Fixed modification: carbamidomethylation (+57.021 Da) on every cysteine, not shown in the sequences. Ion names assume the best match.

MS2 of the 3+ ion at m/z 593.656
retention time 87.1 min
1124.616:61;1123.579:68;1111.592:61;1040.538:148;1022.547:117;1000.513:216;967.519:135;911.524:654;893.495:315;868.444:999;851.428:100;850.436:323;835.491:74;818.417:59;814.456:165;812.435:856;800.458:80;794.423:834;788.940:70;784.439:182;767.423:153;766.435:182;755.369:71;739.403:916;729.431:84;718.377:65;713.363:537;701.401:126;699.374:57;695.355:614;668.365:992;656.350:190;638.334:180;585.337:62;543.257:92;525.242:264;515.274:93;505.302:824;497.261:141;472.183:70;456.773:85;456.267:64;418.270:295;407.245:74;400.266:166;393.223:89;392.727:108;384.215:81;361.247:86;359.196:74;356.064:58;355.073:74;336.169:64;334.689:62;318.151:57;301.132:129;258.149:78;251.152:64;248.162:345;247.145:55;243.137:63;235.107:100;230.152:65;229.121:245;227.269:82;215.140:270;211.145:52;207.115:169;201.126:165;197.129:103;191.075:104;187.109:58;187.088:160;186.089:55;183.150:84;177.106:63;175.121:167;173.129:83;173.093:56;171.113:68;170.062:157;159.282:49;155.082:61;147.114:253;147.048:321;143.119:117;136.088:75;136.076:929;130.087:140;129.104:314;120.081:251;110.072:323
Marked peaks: 147.114 y1, 248.162 y2, 361.247 y3, 418.270 y4, 505.302 y5, 668.365 y6, 334.689 y6²⁺, 739.403 y7, 868.444 y8, 967.519 y9, 243.137 b2, 543.257 b4, 656.350 b5, 713.363 b6, 812.435 b7, 1040.538 b9, 1111.592 b10, 129.104 y1-H2O, 130.087 y1-NH3, 230.152 y2-H2O, 201.126 y4-NH3²⁺, 850.436 y8-H2O, 851.428 y8-NH3, 525.242 b4-H2O, 638.334 b5-H2O, 695.355 b6-H2O, 794.423 b7-H2O, 893.495 b8-H2O, 1022.547 b9-H2O, 215.140 a2, 784.439 a7, 143.119 int(LG-CO), 171.113 int(LG), 229.121 int(VE), 251.152 int(HL), 258.149 int(SGL), 301.132 int(YH), 359.196 int(SGLT), 407.245 int(HLGV), 110.072 Imm-H, 136.076 Imm-Y
Potential peptides:
1. Q[Deamidated]LYHLGVVEAYSGLTK, probability 99%
Mods: deamidation on Q1 | Monoisotopic mass: 1777.9251 Da | Backbone bonds with an ion: 13 of 15 | Protein match: ATP-dependent RNA helicase A (DHX9, Q08211) | Residues: 249-264 | Species: Homo sapiens | Observed mass: 1777.946 Da | Stretches of unproven order: Q1-L2, Y3-H4

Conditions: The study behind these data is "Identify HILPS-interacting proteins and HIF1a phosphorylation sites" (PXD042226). Origin (species): Homo sapiens. The sample: material: RNA pull-down eluate; treatment: bait: biotinylated sense HILPS RNA. Peptides were produced with trypsin as the protease. For these measurements the instrument was Q Exactive and fragmentation was done by HCD.